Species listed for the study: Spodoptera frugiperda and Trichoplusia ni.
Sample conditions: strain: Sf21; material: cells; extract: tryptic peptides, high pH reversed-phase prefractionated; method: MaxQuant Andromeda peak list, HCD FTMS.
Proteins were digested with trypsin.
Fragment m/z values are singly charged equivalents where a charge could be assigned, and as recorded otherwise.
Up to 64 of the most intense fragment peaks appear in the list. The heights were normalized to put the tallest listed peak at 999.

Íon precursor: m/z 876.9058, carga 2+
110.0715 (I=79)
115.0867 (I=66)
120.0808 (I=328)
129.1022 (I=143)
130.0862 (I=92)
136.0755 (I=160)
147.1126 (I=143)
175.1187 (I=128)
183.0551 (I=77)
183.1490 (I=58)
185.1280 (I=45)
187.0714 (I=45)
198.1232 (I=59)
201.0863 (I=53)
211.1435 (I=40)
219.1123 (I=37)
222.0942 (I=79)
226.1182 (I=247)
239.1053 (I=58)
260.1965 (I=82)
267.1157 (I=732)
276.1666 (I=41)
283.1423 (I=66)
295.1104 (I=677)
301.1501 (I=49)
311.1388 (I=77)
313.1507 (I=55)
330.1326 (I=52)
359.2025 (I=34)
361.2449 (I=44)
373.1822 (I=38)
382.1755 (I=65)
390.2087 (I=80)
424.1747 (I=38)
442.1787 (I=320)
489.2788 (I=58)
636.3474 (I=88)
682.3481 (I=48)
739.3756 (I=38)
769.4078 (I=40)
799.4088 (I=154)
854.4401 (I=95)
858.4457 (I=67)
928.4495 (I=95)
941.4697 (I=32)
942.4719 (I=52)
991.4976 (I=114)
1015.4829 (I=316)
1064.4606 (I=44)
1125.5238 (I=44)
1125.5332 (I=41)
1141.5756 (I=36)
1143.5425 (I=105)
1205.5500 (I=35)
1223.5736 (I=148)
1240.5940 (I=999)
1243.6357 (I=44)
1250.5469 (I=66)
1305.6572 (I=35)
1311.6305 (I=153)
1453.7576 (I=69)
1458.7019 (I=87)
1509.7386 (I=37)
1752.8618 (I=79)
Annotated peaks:
175.1187  y1
276.1666  y2
390.2087  y3
489.2788  y4
636.3474  y5
799.4088  y6
928.4495  y7
1015.4829  y8
1143.5425  y9
1240.5940  y10
1311.6305  y11
1458.7019  y12
295.1104  b2
442.1787  b3
373.1822  y3-NH3
1125.5332  y9-H2O
1223.5736  y10-NH3
267.1157  a2
198.1232  PQ-CO internal
219.1123  FA internal
226.1182  PQ internal
283.1423  YF-CO internal
311.1388  YF internal
313.1507  PQS internal
382.1755  YFA internal
120.0808  imm(F)
136.0755  imm(Y)
Plausible peptides:
1) MYFAPQSEYFVNTR: 0.99
Formula: C81H113N19O23S; Precursor error: -0.4 ppm; Explained intensity: 70%; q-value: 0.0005; Neutral mass: 1751.797 Da; Residues whose order the peaks leave open: M1-Y2